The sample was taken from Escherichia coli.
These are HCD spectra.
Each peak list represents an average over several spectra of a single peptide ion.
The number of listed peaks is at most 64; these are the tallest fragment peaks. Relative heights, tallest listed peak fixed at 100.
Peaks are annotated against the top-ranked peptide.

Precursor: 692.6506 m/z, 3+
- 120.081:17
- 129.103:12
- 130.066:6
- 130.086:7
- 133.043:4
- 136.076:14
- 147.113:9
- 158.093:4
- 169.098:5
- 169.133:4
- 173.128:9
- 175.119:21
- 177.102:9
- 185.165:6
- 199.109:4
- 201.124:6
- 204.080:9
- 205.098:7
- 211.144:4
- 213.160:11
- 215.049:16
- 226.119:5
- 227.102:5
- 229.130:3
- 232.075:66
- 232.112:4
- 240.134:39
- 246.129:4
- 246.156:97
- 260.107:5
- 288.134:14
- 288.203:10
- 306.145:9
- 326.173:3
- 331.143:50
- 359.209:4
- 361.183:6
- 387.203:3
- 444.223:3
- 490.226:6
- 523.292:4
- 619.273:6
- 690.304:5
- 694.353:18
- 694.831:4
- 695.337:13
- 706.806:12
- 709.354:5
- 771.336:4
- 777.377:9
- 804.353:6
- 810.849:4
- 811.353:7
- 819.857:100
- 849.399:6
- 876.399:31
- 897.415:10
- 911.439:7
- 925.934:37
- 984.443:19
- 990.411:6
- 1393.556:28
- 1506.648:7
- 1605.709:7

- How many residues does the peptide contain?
  The peptide is 19 residues long.

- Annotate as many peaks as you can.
  m/z 175.119: y1
m/z 246.156: y2
m/z 361.183: y3
m/z 490.226: y4
m/z 619.273: y5
m/z 690.304: y6
m/z 804.353: y7
m/z 990.411: y9
m/z 232.075: b2
m/z 331.143: b3
m/z 444.223: b4
m/z 158.093: y1-NH3
m/z 229.130: y2-NH3
m/z 204.080: a2
m/z 133.043: immonium C(cam)

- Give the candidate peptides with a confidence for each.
  AC[Carbamidomethyl]VIPEGM[Oxidation]VIGENAEEDAR - firm

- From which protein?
  Glucose-1-phosphate adenylyltransferase (glgC, P0A6V1), residues 387 to 405.

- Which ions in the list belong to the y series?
  y1, y2, y3, y4, y5, y6, y7 and y9.

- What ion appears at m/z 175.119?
  At m/z 175.119: y1, corresponding to the last residue (R), charge 1+.